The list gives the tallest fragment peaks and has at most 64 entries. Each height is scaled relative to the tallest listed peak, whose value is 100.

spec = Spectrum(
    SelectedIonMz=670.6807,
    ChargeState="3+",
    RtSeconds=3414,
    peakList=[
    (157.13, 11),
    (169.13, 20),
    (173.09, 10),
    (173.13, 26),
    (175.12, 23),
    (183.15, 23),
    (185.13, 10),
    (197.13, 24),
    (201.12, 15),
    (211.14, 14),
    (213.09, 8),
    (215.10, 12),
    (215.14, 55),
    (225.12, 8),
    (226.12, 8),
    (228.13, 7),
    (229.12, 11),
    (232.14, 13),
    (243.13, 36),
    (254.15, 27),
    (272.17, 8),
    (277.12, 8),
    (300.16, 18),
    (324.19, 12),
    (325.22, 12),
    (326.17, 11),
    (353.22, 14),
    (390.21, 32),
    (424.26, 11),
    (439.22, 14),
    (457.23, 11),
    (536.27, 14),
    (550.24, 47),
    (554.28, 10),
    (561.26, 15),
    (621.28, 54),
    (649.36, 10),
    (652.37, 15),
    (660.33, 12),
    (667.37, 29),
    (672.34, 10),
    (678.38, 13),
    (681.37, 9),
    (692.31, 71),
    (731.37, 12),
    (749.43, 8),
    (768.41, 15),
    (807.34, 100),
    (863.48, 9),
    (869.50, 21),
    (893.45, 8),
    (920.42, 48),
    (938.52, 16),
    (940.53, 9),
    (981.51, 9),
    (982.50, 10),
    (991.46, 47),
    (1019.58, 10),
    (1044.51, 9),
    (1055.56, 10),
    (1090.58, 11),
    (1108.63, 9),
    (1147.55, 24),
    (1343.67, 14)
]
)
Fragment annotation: 175.12 y(1) +R, 232.14 y(2) +G, 390.21 y(4) +GT, 550.24 y(5) +C(+57.02), 621.28 y(6) +A, 692.31 y(7) +A, 807.34 y(8) +D, 920.42 y(9) +L, 991.46 y(10) +A, 1147.55 y(12) +GV, 1343.67 y(14) +PV, 672.34 y(14)²⁺, 243.13 b(2) +EI, 457.23 b(4) +VD, 554.28 b(5) +P, 667.37 b(6) +L, 863.48 b(8) +PV, 1019.58 b(10) +GV, 225.12 b(2)-H2O, 324.19 b(3)-H2O, 439.22 b(4)-H2O, 536.27 b(5)-H2O, 649.36 b(6)-H2O, 215.14 a(2), 157.13 AL-CO internal, 169.13 PV-CO internal, 183.15 PL-CO internal, 185.13 AL internal, 197.13 PV internal, 201.12 LD-CO internal, 211.14 PL internal, 213.09 DP internal, 215.10 VD internal, 228.13 GVA internal, 229.12 LD internal, 254.15 PVG internal, 300.16 ALD internal, 326.17 DPL internal, 353.22 PVGV internal, 424.26 PVGVA internal
Top candidate: EIVDPLPVGVALDAAC(+57.02)GTGR
Estimated probability: 0.99
Mods: carbamidomethylation on C16
Share of listed intensity explained: 77%
Protein match: Methyltransferase (FRAAL5015, Q0RFT6)
Taxon: Frankia alni
Order not shown by the fragments: E1-I2, V3-D4, P7-V8, G9-V10, G17-T18
Likely interfering peptide: IELVEALTVGQQAVGEAER, charge 3, m/z 671.36; its peaks: 561.26 y(5), 660.33 y(6), 731.37 y(7), 869.50 b(8), 1044.51 y(10)

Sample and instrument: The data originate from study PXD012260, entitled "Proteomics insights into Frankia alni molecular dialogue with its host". The origin of the sample is Frankia alni ACN14a. Recorded for this sample: strain: ACN14a. Proteolytic enzyme: trypsin. The mass spectrometer was Q Exactive.